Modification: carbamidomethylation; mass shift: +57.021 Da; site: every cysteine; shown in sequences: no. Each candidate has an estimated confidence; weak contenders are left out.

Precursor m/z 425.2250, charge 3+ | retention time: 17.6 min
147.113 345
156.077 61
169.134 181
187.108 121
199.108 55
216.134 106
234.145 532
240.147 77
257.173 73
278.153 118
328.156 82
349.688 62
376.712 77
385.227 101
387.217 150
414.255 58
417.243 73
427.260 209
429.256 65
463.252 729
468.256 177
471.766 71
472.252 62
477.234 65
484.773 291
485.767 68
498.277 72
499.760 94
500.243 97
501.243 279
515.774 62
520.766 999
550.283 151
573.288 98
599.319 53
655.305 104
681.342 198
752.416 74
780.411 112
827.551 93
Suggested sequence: DVRRGNVAGDSK, probability 90%
Modifications: none
Monoisotopic mass: 1272.6535 Da
Mass error: -0.2 ppm
Intensity explained: 50%
Bond coverage: 5 of 11
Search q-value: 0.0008
Order taken from the database: D1-N6, A8-G9
Marked peaks: y(1) (147.11), a(2) (187.11), y(2)-H2O (216.13), y(2) (234.15), b(6)++ (349.69), b(9)++ (463.25), y(5) (477.23), b(10)++ (520.77), b(6)-NH3 (681.34), b(7)-NH3 (780.41)

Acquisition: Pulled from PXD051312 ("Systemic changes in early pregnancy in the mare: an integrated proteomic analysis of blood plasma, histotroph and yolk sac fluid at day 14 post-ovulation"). The sample was obtained from Equus caballus. Proteins were subjected to digestion with trypsin. Fragmentation technique: HCD.